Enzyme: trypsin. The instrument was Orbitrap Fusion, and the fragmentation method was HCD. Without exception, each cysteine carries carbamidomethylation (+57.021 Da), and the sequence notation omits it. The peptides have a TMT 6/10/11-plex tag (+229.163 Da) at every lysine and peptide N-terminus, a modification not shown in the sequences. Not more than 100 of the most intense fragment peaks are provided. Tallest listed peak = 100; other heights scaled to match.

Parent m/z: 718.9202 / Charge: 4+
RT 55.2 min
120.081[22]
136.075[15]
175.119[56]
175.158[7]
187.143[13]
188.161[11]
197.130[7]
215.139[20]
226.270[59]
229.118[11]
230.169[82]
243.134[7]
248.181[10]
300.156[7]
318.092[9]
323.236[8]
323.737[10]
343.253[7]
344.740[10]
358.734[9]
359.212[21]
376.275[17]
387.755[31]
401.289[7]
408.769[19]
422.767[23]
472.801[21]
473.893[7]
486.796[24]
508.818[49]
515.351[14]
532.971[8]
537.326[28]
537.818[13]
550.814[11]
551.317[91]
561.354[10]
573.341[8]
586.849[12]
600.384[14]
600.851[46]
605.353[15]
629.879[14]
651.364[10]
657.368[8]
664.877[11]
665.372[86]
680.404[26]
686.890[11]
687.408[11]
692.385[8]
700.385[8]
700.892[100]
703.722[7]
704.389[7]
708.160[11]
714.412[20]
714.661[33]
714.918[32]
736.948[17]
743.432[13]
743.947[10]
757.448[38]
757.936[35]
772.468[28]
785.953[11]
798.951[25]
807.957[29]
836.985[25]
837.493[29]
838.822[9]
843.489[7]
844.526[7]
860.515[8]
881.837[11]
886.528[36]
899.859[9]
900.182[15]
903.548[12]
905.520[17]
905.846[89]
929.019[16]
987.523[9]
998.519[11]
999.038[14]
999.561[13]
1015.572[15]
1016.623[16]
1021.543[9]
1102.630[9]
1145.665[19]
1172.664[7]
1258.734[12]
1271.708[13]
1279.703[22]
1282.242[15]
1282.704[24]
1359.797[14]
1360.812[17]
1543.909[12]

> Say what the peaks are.
175.119 y1, 187.143 int. IT-CO, 197.130 int. IT-H2O, 215.139 int. IT, 229.118 int. EV, 230.169 intact tag, 243.134 int. LE, 300.156 int. VEA, 323.236 y3++, 358.734 b2++, 359.212 b1, 387.755 y4++, 422.767 b3++, 486.796 b4++, 508.818 y6++, 515.351 y2-NH3, 551.317 b5++, 573.341 y7++, 600.851 b6++, 629.879 y8++, 665.372 b7++, 680.404 y9++, 692.385 b8-NH3++, 700.892 b8++, 714.412 p-H2O++++, 714.661 p-NH3++++, 714.918 p-NH3++++ isotope, 736.948 y10++, 772.468 y11++, 798.951 b10-H2O++, 807.957 b10++, 836.985 y12++, 837.493 y12++ isotope, 838.822 y17+++, 844.526 b3, 886.528 y13++, 900.182 b17+++, 903.548 y5, 929.019 b12++, 1016.623 y6, 1145.665 y7, 1258.734 y8, 1359.797 y9, 1543.909 y11

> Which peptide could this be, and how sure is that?
EKQQEVEAITLELEELKR
Est. probability: 0.99